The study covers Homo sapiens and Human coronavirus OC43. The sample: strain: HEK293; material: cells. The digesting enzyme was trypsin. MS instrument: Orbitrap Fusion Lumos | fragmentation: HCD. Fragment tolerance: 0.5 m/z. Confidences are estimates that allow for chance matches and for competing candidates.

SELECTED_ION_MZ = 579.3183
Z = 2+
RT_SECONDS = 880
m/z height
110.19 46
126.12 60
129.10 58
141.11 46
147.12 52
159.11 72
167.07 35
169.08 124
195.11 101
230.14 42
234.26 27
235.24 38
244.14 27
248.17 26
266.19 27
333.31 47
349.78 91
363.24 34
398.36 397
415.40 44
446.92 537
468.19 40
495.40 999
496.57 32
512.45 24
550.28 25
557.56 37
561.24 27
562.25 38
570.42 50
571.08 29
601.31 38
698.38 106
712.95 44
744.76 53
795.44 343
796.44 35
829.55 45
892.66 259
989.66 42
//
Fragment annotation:
y1	147.12
y7	601.31
y8	698.38
y8^2	349.78
y9	795.44
y9^2	398.36
y10	892.66
y10^2	446.92
y11	989.66
y11^2	495.40
b2	169.08
b3	266.19
b4	363.24
b9	796.44
y1-18	129.10
b3-18	248.17
a2	141.11
precursor-18^2	570.42
Likeliest peptide: PAPPPPPAASAGK 99%
Theoretical neutral mass: 1156.6241 Da | Precursor mass error: -1.7 ppm | Bonds covered: 7 of 12 | Protein's organism: Homo sapiens | Observed mass: 1156.622 Da